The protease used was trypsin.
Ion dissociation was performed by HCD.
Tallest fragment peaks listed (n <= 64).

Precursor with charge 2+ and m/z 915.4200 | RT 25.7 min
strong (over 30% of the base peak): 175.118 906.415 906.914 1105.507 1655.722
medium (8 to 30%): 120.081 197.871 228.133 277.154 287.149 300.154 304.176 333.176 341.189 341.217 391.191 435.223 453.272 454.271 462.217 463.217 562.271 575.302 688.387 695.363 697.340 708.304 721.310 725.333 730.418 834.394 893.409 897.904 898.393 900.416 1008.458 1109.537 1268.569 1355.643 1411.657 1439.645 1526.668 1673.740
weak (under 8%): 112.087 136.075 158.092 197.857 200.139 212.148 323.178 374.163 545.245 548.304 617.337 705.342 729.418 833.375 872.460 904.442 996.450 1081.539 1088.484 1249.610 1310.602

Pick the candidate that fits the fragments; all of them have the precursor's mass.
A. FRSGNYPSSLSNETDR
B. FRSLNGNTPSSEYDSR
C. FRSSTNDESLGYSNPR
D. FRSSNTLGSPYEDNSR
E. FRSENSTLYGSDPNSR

Option A.

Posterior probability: 0.99
Peak assignments: 175.118 (y1); 906.914 (p-NH3++); 1105.507 (y10); 906.415 (p-H2O++); 1655.722 (b15); 725.333 (b6); 1439.645 (b13); 287.149 (b2-NH3); 391.191 (y3); 1526.668 (y14); 697.340 (a6); 1268.569 (y11); 721.310 (y6); 1109.537 (b10); 120.081 (imm. F); 304.176 (b2); 562.271 (b5); 1008.458 (y9); 1411.657 (a13); 834.394 (y7); 708.304 (b6-NH3); 112.087 (imm. R-NH3); 833.375 (y15-NH3++); 136.075 (imm. Y); 1081.539 (a10); 374.163 (y3-NH3); 545.245 (b5-NH3); 158.092 (y1-NH3); 996.450 (b9); 1088.484 (y10-NH3); 1310.602 (b12)